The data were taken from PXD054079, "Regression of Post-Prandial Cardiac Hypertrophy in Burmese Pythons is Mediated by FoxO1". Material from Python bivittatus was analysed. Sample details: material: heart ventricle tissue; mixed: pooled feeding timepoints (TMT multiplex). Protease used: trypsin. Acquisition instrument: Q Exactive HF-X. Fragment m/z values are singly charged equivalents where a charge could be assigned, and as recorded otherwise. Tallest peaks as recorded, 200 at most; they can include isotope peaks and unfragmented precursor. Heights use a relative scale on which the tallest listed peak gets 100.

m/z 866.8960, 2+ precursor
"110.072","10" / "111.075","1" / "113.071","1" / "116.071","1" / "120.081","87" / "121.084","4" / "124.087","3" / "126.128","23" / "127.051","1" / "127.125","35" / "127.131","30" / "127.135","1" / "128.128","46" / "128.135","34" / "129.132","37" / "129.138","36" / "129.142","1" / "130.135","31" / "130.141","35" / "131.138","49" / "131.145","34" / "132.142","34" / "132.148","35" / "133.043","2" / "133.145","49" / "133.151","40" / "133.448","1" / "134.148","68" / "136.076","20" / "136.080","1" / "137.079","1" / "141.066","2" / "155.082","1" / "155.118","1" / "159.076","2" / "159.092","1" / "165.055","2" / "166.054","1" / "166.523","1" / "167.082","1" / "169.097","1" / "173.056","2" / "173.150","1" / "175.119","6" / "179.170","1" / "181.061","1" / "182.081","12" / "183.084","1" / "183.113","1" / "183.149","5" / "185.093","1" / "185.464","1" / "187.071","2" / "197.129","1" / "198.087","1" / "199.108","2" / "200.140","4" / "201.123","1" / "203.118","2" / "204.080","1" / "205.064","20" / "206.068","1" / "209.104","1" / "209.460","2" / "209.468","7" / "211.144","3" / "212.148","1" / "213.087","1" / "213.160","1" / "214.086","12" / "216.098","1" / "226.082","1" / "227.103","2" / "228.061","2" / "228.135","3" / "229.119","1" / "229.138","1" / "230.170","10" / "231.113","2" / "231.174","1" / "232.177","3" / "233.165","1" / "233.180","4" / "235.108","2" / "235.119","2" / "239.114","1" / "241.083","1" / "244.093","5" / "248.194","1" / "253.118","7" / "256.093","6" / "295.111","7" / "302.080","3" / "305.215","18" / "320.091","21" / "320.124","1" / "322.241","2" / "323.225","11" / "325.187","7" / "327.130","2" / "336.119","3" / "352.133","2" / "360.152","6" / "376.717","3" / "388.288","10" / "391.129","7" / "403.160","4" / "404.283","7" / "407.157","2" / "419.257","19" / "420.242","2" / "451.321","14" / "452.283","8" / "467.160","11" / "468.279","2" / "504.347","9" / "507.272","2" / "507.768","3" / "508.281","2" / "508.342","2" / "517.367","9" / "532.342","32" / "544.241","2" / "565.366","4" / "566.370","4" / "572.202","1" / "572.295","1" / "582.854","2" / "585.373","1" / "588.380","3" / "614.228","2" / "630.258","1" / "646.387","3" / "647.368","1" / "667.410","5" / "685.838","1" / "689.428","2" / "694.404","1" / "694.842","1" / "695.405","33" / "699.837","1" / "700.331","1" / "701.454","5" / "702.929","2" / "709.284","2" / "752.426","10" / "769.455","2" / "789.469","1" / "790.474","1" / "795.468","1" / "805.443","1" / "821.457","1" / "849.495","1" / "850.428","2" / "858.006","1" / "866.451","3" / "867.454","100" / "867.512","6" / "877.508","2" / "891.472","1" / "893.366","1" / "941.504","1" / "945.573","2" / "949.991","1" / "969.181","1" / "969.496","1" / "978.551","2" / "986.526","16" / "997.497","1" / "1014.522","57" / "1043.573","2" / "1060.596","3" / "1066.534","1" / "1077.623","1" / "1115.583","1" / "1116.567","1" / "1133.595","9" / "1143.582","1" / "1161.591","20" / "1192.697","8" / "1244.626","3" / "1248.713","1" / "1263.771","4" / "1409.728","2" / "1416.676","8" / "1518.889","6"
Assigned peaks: 120.081: Imm-F, 121.084: Imm-F isotope, 126.128: reporter ion, 127.125: reporter ion, 127.131: reporter ion, 127.135: reporter ion, 128.128: reporter ion, 128.135: reporter ion, 129.132: reporter ion, 129.138: reporter ion, 129.142: reporter ion, 130.135: reporter ion, 130.141: reporter ion, 131.138: reporter ion, 131.145: reporter ion, 132.142: reporter ion, 132.148: reporter ion, 133.145: reporter ion, 133.151: reporter ion, 134.148: reporter ion, 136.076: Imm-Y, 137.079: Imm-Y isotope, 159.076: internal DA-CO, 173.056: internal GD, 182.081: y1, 183.084: y1 isotope, 187.071: internal DA, 205.064: internal M[Oxidation]G, 206.068: internal M[Oxidation]G isotope, 235.108: y2-H2O, 244.093: internal GDA, 253.118: y2, 295.111: internal FM[Oxidation], 305.215: whole tag, 320.091: internal M[Oxidation]GD, 320.124: internal GDF, 336.119: internal YGD, 352.133: internal FM[Oxidation]G, 391.129: internal M[Oxidation]GDA, 407.157: y4-H2O, 419.257: b1, 467.160: internal FM[Oxidation]GD, 504.347: a2, 532.342: b2, 572.202: y5, 667.410: a3, 695.405: b3, 752.426: b4, 850.428: b5-NH3, 986.526: a6, 997.497: b6-NH3, 1014.522: b6, 1133.595: a7, 1143.582: b7-H2O, 1161.591: b7, 1244.626: b8-CH4SO, 1416.676: b10-CH4SO
Possible peptides: {"[TMTpro]-NLYGDFFM[Oxidation]GDAY": "almost certain"}
Modifications: a TMTpro tag on the N-terminus and oxidation on M8
Chemical formula: C74[13C]7H110N14[15N]2O24S
Precursor error: -0.0 ppm
Cleavages seen: 8 of 11
Protein match: Gelsolin (GSN, A0A9F2QAA5)
Location: 64-75
Stretches of unproven order: D5-F6, M8-D10